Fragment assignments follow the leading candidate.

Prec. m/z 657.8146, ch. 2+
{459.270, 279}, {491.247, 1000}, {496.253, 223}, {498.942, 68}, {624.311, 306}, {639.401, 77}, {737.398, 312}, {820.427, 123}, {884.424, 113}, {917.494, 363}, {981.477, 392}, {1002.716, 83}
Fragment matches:
- 496.253: y(4)
- 624.311: y(5)
- 737.398: y(6)
- 884.424: y(7)
- 981.477: y(8)
- 491.247: y(8) 2+
Rank 1: FGEPM[Oxidation]IQGYTR [very high, 99%]
Mods: oxidation on M5
Elemental formula: C58H87N15O18S
Precursor error: +5.5 ppm
Bonds covered: 5 of 10
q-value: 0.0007
Stretches of unproven order: F1-E3, G8-R11

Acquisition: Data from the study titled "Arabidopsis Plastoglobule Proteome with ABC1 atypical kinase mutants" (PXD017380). Derived from Arabidopsis thaliana. Protein cleavage by trypsin. For these measurements the instrument was Q Exactive.